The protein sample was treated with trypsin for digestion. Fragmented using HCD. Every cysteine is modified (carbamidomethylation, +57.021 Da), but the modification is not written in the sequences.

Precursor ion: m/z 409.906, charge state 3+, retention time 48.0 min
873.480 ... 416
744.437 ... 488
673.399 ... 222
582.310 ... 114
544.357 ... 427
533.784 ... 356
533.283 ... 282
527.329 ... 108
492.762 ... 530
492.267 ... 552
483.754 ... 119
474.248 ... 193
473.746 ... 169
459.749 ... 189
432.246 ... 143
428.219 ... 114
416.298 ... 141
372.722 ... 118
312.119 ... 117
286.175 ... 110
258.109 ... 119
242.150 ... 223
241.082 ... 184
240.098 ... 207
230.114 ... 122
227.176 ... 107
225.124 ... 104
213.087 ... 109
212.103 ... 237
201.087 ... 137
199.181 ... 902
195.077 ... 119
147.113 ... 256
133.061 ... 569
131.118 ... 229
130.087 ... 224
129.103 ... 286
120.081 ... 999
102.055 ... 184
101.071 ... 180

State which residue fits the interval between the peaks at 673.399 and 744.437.
A residue mass of 71.037, that of alanine (A), matches the observed gap of 71.038.

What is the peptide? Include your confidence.
* LLQEAEQRLK | 99%

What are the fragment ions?
- immonium Q, 101.071
- immonium E, 102.055
- y1-18, 129.103
- y1-17, 130.087
- y1, 147.113
- a2, 199.181
- internal EA, 201.087
- b2, 227.176
- internal QE-28, 230.114
- internal QE-18, 240.098
- internal LQ, 242.150
- internal QE, 258.109
- y6^2, 372.722
- y3, 416.298
- y8-18^2, 492.267
- y8-17^2, 492.762
- y4-17, 527.329
- y4, 544.357
- y5, 673.399
- y6, 744.437
- y7, 873.480

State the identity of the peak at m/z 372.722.
m/z 372.722 is y6^2: the last 6 residues (AEQRLK), charge 2+.

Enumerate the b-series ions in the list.
b2.

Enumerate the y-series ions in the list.
y1, y3, y4, y5, y6 and y7.